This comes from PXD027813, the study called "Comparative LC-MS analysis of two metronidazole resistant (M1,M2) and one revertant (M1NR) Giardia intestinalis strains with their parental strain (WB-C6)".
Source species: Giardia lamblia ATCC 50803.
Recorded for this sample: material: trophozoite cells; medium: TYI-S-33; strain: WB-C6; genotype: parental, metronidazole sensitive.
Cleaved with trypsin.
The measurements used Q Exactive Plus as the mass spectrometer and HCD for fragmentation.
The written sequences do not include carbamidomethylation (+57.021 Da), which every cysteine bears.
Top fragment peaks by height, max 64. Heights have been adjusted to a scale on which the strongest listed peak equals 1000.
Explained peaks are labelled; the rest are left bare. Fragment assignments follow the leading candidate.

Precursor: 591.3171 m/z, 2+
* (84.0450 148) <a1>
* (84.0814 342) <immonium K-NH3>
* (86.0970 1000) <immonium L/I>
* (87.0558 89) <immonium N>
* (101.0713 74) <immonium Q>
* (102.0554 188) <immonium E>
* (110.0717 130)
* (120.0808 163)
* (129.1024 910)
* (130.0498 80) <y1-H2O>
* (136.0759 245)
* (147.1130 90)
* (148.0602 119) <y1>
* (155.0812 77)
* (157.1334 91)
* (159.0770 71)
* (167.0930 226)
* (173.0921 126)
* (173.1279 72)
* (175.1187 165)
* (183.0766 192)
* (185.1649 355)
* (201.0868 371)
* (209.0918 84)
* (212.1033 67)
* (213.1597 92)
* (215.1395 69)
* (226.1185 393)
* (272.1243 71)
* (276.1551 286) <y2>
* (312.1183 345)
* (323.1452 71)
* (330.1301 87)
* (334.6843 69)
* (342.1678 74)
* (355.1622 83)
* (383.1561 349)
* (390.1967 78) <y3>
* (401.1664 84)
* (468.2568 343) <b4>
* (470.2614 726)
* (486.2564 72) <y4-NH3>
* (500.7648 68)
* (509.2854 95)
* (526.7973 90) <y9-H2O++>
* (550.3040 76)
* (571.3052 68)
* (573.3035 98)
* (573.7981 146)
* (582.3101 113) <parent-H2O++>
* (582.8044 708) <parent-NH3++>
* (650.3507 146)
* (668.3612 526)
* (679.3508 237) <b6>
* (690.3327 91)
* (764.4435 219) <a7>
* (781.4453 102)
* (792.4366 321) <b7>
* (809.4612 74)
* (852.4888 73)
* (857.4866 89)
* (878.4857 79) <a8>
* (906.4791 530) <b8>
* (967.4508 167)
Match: [-17.0265]-QSLRPNLNKE [99%]
Modified residues: cyclisation to pyroglutamate on the N-terminus
Elemental formula: C50H84N16O17
Calculated monoisotopic mass: 1180.6200 Da
Intensity explained: 40%
Backbone bonds with an ion: 5 of 9
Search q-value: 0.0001
Neutral mass: 1180.620 Da
Probable co-eluting peptide: EAEALPTPPEK, 2+, precursor 591.31. Ions: 147.1130 (y1), 201.0868 (b2), 330.1301 (b3), 401.1664 (b4), 470.2614 (y4), 571.3052 (y5), 668.3612 (y6), 781.4453 (y7)